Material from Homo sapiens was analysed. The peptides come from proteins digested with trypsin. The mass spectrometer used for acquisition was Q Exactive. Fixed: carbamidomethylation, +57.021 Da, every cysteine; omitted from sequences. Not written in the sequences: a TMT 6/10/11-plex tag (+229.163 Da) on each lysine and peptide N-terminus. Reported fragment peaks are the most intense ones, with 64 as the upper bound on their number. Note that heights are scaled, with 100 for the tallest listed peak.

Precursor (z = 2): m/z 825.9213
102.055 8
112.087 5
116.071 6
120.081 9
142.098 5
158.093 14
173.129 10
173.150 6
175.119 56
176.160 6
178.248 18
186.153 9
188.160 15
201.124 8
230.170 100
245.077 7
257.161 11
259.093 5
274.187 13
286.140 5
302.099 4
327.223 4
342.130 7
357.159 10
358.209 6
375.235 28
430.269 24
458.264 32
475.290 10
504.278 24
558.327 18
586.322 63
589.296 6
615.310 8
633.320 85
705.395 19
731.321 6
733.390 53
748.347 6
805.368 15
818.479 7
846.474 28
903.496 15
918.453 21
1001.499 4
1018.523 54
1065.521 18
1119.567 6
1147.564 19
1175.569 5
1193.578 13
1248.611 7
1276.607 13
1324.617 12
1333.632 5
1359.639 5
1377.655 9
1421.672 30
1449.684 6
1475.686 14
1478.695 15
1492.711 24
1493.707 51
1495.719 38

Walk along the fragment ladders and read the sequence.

With a charge of 2+, the precursor at m/z 825.9213 amounts to 1649.828 Da as a neutral molecule.

y ions in order from the C-terminus, measured from water plus a proton (19.018):
y1 175.119: +156.101 = R
y2 274.187: +99.068 = V
y3 375.235: +101.048 = T
y4 504.278: +129.043 = E
y5 633.320: +129.042 = E
y6 748.347: +115.027 = D
y7 805.368: +57.021 = G
y8 918.453: +113.085 = L/I
y9 1065.521: +147.068 = F
y10 1193.578: +128.057 = Q
y11 1324.617: +131.039 = M
Difference between MH+ and the last y ion: 326.22 = P with the terminal +229.16

b series read N-terminus first; origin at a proton (1.007):
b1 327.223: +326.216 = P with the terminal +229.16
b2 458.264: +131.041 = M
b3 586.322: +128.058 = Q
b4 733.390: +147.068 = F
b5 846.474: +113.084 = L/I
b6 903.496: +57.022 = G
b7 1018.523: +115.027 = D
b8 1147.564: +129.041 = E
b9 1276.607: +129.043 = E
b10 1377.655: +101.048 = T
Going from the last b ion to the whole peptide (MH+ minus water): 255.17 = maybe R + V; order not shown

PMQFLGDEETVR, calculated mass 1649.829 Da, is the peptide that was matched. Note that the steps do not separate L from I.

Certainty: 99%
Fragment assignments:
- immonium E, 102.055
- immonium R-17, 112.087
- immonium F, 120.081
- y_1-17, 158.093
- int TV-28, 173.129
- y_1, 175.119
- int TV, 201.124
- cleaved tag, 230.170
- int DE, 245.077
- y_2-17, 257.161
- int EE, 259.093
- y_2, 274.187
- int LGD, 286.140
- int GDE, 302.099
- b_1, 327.223
- y_3-17, 358.209
- y_3, 375.235
- a_2, 430.269
- b_2, 458.264
- y_4, 504.278
- a_3, 558.327
- b_3, 586.322
- y_5-18, 615.310
- y_5, 633.320
- a_4, 705.395
- y_6-17, 731.321
- b_4, 733.390
- y_6, 748.347
- y_7, 805.368
- a_5, 818.479
- b_5, 846.474
- b_6, 903.496
- y_8, 918.453
- b_7-17, 1001.499
- b_7, 1018.523
- y_9, 1065.521
- a_8, 1119.567
- b_8, 1147.564
- y_10-18, 1175.569
- y_10, 1193.578
- a_9, 1248.611
- b_9, 1276.607
- y_11, 1324.617
- b_10-18, 1359.639
- b_10, 1377.655